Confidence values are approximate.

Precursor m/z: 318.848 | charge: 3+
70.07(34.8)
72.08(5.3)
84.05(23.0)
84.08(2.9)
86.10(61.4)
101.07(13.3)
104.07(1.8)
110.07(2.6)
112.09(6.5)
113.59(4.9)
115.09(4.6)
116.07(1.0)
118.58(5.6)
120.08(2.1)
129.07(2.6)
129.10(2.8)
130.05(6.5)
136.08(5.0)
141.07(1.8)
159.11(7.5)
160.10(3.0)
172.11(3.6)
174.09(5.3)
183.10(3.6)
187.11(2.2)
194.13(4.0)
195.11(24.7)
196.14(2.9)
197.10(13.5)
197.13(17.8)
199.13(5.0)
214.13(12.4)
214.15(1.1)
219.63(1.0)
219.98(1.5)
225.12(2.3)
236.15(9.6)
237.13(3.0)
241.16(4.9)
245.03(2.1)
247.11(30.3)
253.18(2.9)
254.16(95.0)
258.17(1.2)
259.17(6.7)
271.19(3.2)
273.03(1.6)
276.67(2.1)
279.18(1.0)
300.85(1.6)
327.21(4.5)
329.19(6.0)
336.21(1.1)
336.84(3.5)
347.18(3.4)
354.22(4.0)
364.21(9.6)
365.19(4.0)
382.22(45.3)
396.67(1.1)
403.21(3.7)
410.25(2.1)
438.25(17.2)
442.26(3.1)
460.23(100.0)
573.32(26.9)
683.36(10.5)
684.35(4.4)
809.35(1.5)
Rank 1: RPQLGRPM
Certainty: very high, 99%
Alternative assignments: none
Modifications: none | Calculated monoisotopic mass: 953.5229 Da | Bond coverage: 5 of 7 | Protein: Cytochrome c oxidase subunit 6A1, mitochondrial (COX6A1, P12074) | Position in protein: 17-24 | Neutral mass: 953.522 Da
Explained peaks: immonium P = 70.07, immonium Q-NH3 = 84.05, immonium L/I = 86.10, immonium Q = 101.07, immonium R-NH3 = 112.09, b2-H2O++ = 118.58, b3-NH3++ = 183.10, internal-GR = 214.13, b2-H2O = 236.15, b2-NH3 = 237.13, y2 = 247.11, b2 = 254.16, b5++ = 276.67, internal-LGR = 327.21, a3 = 354.22, b3-H2O = 364.21, b3-NH3 = 365.19, b3 = 382.22, y3 = 403.21, y4 = 460.23, y5 = 573.32, y6-NH3 = 684.35

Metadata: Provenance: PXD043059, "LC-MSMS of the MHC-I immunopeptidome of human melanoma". The specimen is from Homo sapiens. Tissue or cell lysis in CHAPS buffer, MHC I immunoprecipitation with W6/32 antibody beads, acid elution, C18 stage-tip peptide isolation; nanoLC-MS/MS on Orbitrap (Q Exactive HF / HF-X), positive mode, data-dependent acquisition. Sample conditions: extract: MHC class I immunoprecipitated peptides. Peptides analyzed as is, no protease digest.